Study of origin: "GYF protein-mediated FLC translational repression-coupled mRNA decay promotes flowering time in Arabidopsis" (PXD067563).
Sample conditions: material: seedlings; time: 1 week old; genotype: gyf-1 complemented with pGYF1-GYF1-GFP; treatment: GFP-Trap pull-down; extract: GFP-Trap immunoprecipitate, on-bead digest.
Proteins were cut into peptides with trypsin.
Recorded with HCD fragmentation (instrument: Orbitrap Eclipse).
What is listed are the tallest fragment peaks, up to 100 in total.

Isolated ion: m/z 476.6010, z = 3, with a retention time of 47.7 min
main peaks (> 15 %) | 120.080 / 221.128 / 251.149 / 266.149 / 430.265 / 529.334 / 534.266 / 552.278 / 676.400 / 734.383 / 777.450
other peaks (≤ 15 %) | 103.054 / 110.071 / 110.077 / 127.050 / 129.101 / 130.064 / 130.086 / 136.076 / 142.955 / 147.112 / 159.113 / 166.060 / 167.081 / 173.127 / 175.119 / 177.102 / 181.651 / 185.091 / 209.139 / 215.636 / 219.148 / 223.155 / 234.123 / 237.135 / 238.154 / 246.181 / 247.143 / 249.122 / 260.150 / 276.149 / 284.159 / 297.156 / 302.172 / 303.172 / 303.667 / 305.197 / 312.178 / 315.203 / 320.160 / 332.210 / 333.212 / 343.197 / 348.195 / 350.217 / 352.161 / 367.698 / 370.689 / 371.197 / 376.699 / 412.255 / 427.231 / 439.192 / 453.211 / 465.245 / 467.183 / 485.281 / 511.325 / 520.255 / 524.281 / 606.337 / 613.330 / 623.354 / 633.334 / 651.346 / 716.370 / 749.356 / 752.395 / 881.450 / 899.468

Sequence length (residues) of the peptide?
The peptide has 13 residues.

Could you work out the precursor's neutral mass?
In daltons, 1426.781, from (m/z − 1.00728) × 3.

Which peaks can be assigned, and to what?
Imm-H: 110.07
Imm-F: 120.08
y1-H2O: 129.10
y1-NH3: 130.09
y1: 147.11
internal-PS-H2O: 167.08
internal-PS: 185.09
internal-HV-CO: 209.14
y4²⁺: 215.64
internal-FV-CO: 219.15
internal-TF-CO: 221.13
a2: 223.16
internal-HV: 237.14
y2: 246.18
internal-FV: 247.14
internal-TF: 249.12
b2: 251.15
internal-VPS-H2O: 266.15
internal-VPS: 284.16
y3-H2O: 315.20
b3-H2O: 332.21
y3: 333.21
b3: 350.22
internal-HVD: 352.16
b7-H2O²⁺: 367.70
b7²⁺: 376.70
y4-H2O: 412.26
y4: 430.27
internal-HVDS: 439.19
b4: 465.25
y5-H2O: 511.33
a5: 524.28
y5: 529.33
b5-H2O: 534.27
b5: 552.28
a6: 623.35
b6-H2O: 633.33
b6: 651.35
y6: 676.40
b7-H2O: 734.38
b7: 752.40
y7: 777.45
b8-H2O: 881.45
b8: 899.47

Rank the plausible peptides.
LHVDSVTFVPSVK
Confidence: 99%
Close rivals: none found

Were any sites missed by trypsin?
None present.

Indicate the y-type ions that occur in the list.
y1, y2, y3, y4, y5, y6 and y7.

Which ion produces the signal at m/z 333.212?
m/z 333.212 is labelled y3, which refers to the last 3 residues (SVK), charge 1+.